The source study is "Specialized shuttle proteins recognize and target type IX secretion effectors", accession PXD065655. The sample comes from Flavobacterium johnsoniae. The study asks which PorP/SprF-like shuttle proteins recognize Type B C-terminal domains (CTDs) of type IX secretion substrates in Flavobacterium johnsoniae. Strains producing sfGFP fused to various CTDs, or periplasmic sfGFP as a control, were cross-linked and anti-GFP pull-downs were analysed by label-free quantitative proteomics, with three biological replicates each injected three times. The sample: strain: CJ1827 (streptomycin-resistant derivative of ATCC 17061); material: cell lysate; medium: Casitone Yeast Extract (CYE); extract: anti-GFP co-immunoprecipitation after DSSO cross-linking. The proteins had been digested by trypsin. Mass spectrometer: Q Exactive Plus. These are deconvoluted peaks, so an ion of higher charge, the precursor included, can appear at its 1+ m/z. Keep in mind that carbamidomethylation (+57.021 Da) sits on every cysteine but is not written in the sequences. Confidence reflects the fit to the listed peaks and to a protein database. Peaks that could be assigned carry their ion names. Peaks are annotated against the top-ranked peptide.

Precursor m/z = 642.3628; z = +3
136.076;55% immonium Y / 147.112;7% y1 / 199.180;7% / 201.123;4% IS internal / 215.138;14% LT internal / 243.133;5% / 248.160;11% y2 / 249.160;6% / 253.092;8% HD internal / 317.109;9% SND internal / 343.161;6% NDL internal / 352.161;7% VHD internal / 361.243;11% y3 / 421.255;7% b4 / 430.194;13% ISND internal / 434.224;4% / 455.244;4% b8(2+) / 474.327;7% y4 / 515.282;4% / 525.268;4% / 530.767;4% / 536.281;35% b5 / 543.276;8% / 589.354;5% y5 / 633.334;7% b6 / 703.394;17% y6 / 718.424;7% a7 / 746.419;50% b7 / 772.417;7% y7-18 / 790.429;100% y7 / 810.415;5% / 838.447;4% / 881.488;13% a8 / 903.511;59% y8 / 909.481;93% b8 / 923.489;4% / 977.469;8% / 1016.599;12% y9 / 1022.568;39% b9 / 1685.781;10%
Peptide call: AIVHDPLYIISNDLLTK 99%
Modified residues: none
Elemental formula: C89H145N21O26
Calculated mass: 1924.0670 Da
Bonds covered: 13 of 16
Neutral mass: 1924.067 Da
Termini: one end was not made by the enzyme